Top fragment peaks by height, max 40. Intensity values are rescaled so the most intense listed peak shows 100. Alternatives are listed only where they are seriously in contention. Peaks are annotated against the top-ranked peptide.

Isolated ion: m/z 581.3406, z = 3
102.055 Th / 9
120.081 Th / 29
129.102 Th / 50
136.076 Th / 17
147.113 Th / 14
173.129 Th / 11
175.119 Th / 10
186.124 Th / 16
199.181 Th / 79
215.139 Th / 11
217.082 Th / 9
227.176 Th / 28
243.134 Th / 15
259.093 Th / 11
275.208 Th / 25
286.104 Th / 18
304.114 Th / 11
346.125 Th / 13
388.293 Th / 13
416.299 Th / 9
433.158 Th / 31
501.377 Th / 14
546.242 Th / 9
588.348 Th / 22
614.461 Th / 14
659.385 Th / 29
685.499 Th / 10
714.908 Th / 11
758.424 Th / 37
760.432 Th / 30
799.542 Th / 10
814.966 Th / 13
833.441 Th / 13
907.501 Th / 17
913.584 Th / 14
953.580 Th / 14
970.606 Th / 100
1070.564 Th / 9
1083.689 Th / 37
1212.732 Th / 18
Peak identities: none
Assignment: no reliable match
Observed mass: 1741.000 Da

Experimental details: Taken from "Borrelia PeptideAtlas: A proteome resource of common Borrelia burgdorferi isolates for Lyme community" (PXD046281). Species of origin: Borreliella burgdorferi. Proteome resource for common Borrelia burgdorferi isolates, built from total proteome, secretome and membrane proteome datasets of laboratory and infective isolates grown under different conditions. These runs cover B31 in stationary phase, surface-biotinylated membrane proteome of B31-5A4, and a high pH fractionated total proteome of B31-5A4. Recorded for this sample: run type: fraction series; strain: B31-5A4; extract: total proteome, high pH reversed-phase fractionation; fraction: fraction 7.